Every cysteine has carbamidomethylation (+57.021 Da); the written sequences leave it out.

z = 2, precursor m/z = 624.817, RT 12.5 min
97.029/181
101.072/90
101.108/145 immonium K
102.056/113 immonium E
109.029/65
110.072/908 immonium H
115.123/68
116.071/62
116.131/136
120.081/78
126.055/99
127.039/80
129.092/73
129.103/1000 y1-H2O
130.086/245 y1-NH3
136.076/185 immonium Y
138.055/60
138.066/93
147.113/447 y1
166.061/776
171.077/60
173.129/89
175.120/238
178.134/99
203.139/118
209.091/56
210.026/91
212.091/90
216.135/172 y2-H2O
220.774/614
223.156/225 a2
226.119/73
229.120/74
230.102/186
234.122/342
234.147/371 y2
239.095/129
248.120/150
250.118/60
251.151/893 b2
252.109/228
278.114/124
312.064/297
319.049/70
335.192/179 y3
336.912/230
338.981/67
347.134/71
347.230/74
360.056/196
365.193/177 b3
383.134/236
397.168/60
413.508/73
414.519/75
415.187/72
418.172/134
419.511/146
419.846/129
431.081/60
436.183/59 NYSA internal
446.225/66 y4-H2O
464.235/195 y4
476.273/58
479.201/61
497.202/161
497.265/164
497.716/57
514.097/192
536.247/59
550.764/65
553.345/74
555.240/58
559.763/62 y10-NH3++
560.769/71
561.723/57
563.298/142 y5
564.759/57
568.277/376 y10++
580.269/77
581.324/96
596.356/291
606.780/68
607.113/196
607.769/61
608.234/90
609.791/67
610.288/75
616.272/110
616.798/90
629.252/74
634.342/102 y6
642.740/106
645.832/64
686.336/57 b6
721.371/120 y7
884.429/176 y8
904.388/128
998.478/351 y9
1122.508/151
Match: IHNYSAVETSK
ID confidence: almost certain, 99%
Mods: none | Formula: C54H85N15O19 | Calculated monoisotopic mass: 1247.6146 Da | Matched intensity: 41% | Cleavages seen: 10 of 10 | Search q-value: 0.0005 | Species: Plasmodium falciparum | Precursor neutral mass: 1247.619 Da

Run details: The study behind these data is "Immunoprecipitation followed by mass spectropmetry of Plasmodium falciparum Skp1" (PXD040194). The sample is from Plasmodium falciparum 3D7. Digestion was done with trypsin. MS2 spectra: HCD, acquired on Q Exactive HF.